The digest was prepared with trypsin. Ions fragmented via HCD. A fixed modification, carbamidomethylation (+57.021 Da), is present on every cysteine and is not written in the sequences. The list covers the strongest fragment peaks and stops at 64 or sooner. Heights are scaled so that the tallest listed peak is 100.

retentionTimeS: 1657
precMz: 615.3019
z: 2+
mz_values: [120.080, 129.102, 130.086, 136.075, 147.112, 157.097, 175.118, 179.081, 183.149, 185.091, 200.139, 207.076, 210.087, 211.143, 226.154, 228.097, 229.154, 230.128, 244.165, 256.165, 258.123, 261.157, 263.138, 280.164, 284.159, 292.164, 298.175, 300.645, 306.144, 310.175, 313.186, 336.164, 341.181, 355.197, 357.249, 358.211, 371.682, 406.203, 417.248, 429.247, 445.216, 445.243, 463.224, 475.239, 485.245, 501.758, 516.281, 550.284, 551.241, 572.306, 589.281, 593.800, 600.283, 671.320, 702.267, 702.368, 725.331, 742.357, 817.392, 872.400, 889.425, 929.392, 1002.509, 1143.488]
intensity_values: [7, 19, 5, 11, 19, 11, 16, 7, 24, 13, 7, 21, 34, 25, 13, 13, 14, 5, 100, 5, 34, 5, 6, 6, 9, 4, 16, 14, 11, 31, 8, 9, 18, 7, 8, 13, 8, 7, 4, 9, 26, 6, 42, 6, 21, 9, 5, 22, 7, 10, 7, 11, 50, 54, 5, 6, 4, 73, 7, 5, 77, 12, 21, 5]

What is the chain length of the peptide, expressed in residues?
Its length is 12 residues.

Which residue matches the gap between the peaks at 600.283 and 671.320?
The residue matching the gap of 71.037 is alanine (A), residue mass 71.037.

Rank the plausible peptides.
[+43.0058]-SPLFAAHGGSSR, probability 99%

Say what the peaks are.
y1: 175.118
y4: 406.203
y5: 463.224
y6: 600.283
y6^2: 300.645
y7: 671.320
y7^2: 336.164
y8: 742.357
y8^2: 371.682
y9: 889.425
y9^2: 445.216
y10: 1002.509
y10^2: 501.758
y11^2: 550.284
b2: 228.097
b3: 341.181
y8-NH3: 725.331
y9-NH3: 872.400
b2-H2O: 210.087
a3: 313.186
PL-CO internal: 183.149
PL internal: 211.143
LF internal: 261.157
PLF internal: 358.211
PLFA internal: 429.247
imm F: 120.080

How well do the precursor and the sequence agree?
Compared with the calculated m/z (615.3047), the error amounts to -4.6 ppm.

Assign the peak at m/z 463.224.
mz=463.224; ion=y5; description=the last 5 residues (GGSSR), charge 1+

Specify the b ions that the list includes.
b2 and b3.